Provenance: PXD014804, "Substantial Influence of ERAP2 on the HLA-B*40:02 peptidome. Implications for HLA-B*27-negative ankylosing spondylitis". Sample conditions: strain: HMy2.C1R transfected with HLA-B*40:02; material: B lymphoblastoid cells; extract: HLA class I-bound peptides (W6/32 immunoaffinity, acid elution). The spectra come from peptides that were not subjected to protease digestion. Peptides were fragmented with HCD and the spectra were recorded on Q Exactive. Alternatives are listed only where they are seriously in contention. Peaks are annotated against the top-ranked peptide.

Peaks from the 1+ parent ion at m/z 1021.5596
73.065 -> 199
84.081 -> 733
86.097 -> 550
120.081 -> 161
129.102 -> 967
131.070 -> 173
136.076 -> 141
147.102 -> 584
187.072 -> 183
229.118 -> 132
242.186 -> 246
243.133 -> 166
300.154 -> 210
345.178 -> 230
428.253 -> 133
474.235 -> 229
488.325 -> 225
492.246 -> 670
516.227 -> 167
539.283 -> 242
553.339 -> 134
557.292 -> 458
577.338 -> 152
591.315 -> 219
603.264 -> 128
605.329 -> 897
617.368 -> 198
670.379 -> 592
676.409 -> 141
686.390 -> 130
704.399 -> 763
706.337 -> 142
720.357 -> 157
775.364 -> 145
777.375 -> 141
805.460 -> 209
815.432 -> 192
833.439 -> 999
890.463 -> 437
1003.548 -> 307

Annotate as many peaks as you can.
- b2, 187.072
- b3, 300.154
- b4, 428.253
- b5, 557.292
- b6, 670.379
- b7, 833.439
- b8, 890.463
- y6-H2O, 704.399
- b5-H2O, 539.283
- b7-H2O, 815.432
- precursor-H2O, 1003.548
- internal-LK, 242.186
- internal-EL, 243.133
- K-NH3 immonium, 84.081
- L/I immonium, 86.097
- Y immonium, 136.076

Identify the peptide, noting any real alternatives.
GELKELYGL
Confidence in the match: confident

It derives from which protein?
Acyl-CoA-binding domain-containing protein 7 (ACBD7, Q8N6N7), residues 24 to 32.

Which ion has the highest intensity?
m/z 833.439 is due to b7, that is, the first 7 residues (GELKELY), charge 1+.

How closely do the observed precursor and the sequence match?
The expected m/z is 1021.5564, making the error +3.1 ppm.